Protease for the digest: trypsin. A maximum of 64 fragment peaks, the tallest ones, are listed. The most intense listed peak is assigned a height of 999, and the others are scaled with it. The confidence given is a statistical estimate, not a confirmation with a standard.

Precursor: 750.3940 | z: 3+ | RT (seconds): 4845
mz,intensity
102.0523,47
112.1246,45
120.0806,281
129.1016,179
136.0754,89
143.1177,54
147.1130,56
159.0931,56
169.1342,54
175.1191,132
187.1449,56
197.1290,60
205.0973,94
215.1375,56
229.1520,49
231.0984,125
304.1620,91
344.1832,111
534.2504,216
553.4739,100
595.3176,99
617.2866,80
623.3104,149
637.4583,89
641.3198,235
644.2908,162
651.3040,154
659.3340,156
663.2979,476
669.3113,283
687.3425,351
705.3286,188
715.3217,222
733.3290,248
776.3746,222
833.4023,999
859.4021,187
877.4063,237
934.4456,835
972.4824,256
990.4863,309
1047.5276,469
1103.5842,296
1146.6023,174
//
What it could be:
1. FGETGGLGGTLLVLTGIETEER [99%]
Modifications: none; Formula: C98H161N25O35; Bond coverage: 12 of 21; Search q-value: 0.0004; Neutral mass: 2248.160 Da; Residues whose order the peaks leave open: F1-G2, E3-T10, T19-E20
What each peak is: 175.1191 = y1 +R; 304.1620 = y2 +E; 534.2504 = y4 +TE; 663.2979 = y5 +E; 776.3746 = y6 +I; 833.4023 = y7 +G; 934.4456 = y8 +T; 1047.5276 = y9 +L; 1146.6023 = y10 +V; 205.0973 = b2 +FG; 877.4063 = b10; 990.4863 = b11 +L; 1103.5842 = b12 +L; 859.4021 = b10-H2O; 972.4824 = b11-H2O; 187.1449 = internal-TL-CO; 197.1290 = internal-TL-H2O; 215.1375 = internal-TL; 231.0984 = internal-ET; 344.1832 = internal-IET; 120.0806 = imm(F)